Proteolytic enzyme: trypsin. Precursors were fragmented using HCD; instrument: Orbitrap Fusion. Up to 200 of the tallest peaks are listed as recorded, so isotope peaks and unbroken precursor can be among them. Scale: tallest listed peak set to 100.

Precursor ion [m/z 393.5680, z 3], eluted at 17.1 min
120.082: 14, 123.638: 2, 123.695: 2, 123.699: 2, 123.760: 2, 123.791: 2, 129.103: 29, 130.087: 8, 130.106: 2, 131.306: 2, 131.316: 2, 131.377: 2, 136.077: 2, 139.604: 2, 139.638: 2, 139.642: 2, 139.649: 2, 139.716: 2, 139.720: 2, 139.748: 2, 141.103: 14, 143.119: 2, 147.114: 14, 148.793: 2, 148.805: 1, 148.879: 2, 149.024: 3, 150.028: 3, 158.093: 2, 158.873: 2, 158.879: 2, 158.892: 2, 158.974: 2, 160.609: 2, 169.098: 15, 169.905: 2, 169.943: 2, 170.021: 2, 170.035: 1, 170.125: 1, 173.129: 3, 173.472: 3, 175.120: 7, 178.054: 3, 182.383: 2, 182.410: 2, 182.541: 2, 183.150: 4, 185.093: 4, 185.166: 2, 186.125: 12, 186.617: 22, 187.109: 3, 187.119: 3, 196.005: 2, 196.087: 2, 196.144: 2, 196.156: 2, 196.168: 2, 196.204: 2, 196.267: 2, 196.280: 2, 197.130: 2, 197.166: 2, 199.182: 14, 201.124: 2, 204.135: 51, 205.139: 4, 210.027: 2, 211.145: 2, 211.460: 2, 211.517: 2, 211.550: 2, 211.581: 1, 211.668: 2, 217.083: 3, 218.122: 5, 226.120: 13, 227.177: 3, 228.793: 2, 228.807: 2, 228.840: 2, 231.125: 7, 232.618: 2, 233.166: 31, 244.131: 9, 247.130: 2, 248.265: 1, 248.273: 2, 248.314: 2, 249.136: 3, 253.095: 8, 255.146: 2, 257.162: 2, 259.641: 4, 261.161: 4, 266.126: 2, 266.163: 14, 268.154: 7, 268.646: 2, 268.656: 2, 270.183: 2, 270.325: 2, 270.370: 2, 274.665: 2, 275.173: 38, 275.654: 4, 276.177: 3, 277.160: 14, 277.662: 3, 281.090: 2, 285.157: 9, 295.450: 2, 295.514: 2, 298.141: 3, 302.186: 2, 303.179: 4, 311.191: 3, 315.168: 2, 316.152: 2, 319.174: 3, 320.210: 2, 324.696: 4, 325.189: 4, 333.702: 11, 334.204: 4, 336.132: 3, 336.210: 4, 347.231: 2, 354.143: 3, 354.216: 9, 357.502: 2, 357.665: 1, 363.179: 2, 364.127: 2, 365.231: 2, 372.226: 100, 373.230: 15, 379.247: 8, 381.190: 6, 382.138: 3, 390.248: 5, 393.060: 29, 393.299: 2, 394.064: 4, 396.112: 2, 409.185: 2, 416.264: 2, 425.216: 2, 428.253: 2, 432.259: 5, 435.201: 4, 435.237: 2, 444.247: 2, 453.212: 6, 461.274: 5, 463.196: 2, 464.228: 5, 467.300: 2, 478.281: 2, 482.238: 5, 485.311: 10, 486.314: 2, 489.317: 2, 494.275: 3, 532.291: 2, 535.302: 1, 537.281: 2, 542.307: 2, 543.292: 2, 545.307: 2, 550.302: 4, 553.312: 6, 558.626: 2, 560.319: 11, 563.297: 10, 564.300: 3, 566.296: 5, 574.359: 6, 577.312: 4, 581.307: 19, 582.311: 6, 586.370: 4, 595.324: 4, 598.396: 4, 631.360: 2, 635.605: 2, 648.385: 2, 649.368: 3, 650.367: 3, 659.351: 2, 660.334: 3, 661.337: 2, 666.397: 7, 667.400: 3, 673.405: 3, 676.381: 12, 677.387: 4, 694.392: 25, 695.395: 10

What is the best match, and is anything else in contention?
KHDTVLIPAGK, 0.99

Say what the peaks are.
{"129.103": "y1-H2O", "130.087": "y1-NH3", "130.106": "y1-H2O+i", "141.103": "PA-CO internal", "147.114": "y1", "169.098": "PA internal", "173.129": "TV-CO internal", "183.150": "IP-CO internal", "186.125": "y2-H2O", "186.617": "y4(2+)", "187.109": "y2-NH3", "187.119": "y4(2+)+i", "199.182": "LI-CO internal", "201.124": "TV internal", "204.135": "y2", "205.139": "y2+i", "211.145": "IP internal", "217.083": "DT internal", "226.120": "PAG internal", "227.177": "LI internal", "232.618": "b4-H2O(2+)", "249.136": "b2-NH3", "253.095": "HD internal", "257.162": "y3-H2O", "266.163": "b2", "275.173": "y3", "276.177": "y3+i", "298.141": "DTV-H2O internal", "316.152": "DTV internal", "336.132": "HDT-H2O internal", "354.143": "HDT internal", "354.216": "y4-H2O", "363.179": "b3-H2O", "372.226": "y4", "373.230": "y4+i", "381.190": "b3", "453.212": "HDTV internal", "464.228": "b4-H2O", "482.238": "b4", "485.311": "y5", "486.314": "y5+i", "553.312": "a5", "563.297": "b5-H2O", "564.300": "b5-H2O+i", "581.307": "b5", "582.311": "b5+i", "598.396": "y6", "666.397": "a6", "667.400": "a6+i", "676.381": "b6-H2O", "677.387": "b6-H2O+i", "694.392": "b6", "695.395": "b6+i"}

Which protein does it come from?
Sulfatase-modifying factor enzyme-like domain-containing protein (KSMBR1_3787, A0A2C9CKT8, Kuenenia stuttgartiensis), residues 239 to 249; it is shared, with other genes numbering 2.

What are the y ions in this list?
y1, y2, y3, y4, y5 and y6.

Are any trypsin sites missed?
Missed after K1; count 1.

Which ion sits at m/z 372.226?
The ion y4 accounts for m/z 372.226: the last 4 residues (PAGK), charge 1+.